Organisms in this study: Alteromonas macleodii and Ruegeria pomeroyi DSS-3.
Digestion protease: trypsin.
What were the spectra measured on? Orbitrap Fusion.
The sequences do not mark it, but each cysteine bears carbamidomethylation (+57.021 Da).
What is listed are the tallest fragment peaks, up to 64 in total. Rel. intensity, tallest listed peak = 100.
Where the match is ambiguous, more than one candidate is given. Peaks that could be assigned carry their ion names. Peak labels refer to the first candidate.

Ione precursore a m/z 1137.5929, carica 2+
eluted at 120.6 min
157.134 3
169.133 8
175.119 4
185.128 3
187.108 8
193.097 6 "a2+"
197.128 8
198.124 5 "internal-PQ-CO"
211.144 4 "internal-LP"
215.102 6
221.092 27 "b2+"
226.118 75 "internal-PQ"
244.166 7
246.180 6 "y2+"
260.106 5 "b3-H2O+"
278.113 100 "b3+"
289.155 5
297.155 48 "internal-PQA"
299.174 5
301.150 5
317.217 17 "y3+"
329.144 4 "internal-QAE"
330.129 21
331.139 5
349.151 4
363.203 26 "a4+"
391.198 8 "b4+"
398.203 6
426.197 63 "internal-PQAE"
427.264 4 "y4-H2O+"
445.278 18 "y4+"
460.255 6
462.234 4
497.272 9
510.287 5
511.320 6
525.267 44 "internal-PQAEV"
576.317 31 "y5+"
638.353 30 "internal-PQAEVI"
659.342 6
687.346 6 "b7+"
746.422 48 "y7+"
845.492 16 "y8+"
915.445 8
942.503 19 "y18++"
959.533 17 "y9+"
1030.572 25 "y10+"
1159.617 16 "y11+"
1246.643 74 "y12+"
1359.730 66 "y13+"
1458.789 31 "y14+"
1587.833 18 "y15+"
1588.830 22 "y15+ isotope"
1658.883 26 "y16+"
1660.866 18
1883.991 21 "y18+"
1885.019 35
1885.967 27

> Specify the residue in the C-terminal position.
That is lysine (K).

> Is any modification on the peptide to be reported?
No modifications to list.

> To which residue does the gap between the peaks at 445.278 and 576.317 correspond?
They sit 131.039 apart, and that matches methionine (M) (residue mass 131.040).

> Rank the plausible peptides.
GYGLPQAEVISEANVGLMQAVK - 99%

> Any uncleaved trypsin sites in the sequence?
No, none.

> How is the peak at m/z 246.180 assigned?
The peak at m/z 246.180 is assigned to y2+, which represents the last 2 residues (VK), charge 1+.

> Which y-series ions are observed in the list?
y2, y3, y4, y5, y7, y8, y9, y10, y11, y12, y13, y14, y15, y16 and y18.

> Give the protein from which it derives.
RNA polymerase sigma factor RpoH (rpoH-2, Q5LTK5, Ruegeria pomeroyi), residues 70 to 91.